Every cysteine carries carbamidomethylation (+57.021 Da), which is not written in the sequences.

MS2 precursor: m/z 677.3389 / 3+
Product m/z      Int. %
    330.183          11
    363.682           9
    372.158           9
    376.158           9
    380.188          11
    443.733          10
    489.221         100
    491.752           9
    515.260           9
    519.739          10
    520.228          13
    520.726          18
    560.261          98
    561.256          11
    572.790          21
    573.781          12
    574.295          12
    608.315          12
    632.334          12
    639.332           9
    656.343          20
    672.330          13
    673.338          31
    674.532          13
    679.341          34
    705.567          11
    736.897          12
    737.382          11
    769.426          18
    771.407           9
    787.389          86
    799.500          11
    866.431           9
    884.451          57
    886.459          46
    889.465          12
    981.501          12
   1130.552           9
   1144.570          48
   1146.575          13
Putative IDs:
1. IHEYLLDPYVNLAPGCR 99%
Formula: C92H140N24O26S
Calculated monoisotopic mass: 2029.0091 Da
Matched intensity: 72%
Bond coverage: 10 of 16
Taxon: Homo sapiens
Observed mass: 2028.995 Da
Cleavage: one end was not made by the enzyme
Residues the ladder does not order: I1-E3, Y4-L5, P14-R17
Assignments: b3 (380.19) | y8^2 (443.73) | y4 (489.22) | y5 (560.26) | b9^2 (572.79) | y10^2 (573.78) | b5 (656.34) | y6 (673.34) | b11^2 (679.34) | b6 (769.43) | b13^2 (771.41) | y7 (787.39) | b7-H2O (866.43) | b7 (884.45) | y8 (886.46) | b8 (981.50) | b9 (1144.57) | y10 (1146.58)

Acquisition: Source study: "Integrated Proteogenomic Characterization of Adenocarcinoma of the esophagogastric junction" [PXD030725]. The biological source of the sample is Homo sapiens. The peptides come from proteins digested with trypsin. Mass spectrometer: autoflex.